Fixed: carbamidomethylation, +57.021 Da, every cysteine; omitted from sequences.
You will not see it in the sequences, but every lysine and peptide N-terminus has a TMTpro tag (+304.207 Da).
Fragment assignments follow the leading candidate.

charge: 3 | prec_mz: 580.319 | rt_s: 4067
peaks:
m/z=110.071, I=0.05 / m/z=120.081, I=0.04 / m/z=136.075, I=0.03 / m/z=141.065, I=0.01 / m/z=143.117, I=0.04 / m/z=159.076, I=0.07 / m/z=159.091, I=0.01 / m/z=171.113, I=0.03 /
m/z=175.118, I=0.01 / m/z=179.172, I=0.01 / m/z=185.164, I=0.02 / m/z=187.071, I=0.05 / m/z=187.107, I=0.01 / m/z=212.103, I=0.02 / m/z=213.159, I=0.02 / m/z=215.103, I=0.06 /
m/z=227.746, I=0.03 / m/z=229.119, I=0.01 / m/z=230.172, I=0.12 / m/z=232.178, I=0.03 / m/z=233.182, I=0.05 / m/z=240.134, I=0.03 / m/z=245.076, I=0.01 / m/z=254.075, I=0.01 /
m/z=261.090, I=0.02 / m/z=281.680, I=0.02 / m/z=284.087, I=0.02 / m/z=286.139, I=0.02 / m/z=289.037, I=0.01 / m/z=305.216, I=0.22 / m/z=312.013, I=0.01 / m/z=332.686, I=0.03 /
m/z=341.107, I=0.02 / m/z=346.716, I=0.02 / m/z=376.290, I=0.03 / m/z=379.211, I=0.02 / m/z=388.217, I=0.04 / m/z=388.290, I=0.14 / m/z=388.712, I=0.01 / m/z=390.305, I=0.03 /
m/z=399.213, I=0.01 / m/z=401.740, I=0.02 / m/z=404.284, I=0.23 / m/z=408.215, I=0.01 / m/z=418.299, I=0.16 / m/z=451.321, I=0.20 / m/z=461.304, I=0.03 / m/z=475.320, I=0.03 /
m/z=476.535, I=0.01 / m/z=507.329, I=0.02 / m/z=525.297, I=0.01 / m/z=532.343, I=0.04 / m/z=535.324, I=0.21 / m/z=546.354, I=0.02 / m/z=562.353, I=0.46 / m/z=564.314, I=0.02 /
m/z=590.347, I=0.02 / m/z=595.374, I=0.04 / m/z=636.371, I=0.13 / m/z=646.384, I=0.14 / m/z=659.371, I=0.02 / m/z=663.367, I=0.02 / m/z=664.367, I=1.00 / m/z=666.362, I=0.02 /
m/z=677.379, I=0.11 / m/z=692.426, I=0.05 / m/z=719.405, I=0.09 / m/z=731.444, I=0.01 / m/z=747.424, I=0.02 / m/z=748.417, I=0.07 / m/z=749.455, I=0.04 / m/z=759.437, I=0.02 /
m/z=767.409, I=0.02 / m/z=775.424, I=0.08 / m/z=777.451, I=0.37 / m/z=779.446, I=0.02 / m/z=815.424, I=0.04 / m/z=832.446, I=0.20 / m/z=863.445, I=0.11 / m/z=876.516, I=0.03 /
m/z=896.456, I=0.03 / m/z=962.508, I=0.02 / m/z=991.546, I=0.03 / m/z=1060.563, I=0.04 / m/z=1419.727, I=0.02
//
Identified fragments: 451.321 [y_1] | 562.353 [y_2] | 281.680 [y_2++] | 677.379 [y_3] | 748.417 [y_4] | 863.445 [y_5] | 962.508 [y_6] | 404.284 [b_1] | 535.324 [b_2] | 664.367 [b_3] | 777.451 [b_4] | 876.516 [b_5] | 991.546 [b_6] | 659.371 [y_3-H2O] | 759.437 [b_4-H2O] | 376.290 [a_1] | 507.329 [a_2] | 636.371 [a_3] | 749.455 [a_4] | 159.076 [DA-CO internal] | 185.164 [IV-CO internal] | 187.071 [DA internal] | 187.107 [VD-CO internal] | 213.159 [IV internal] | 215.103 [VD internal] | 261.090 [ME internal] | 286.139 [VDA internal] | 305.216 [cleaved tag]
Ranking:
1) VMEIVDADE(-h2o)K [very likely]
Modified residues: dehydration on E9; Monoisotopic mass: 1737.9468 Da; Explained intensity: 63%; Bonds covered: 9 of 9; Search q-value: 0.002; Protein: FACT complex subunit SPT16 (SUPT16H, Q9Y5B9); Organism: Homo sapiens; Observed mass: 1737.935 Da; Order not fixed by the main ion series: none

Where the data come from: Sample organism: Homo sapiens. Conditions of this sample: material: cells. Digestion: trypsin. Fragmentation: HCD.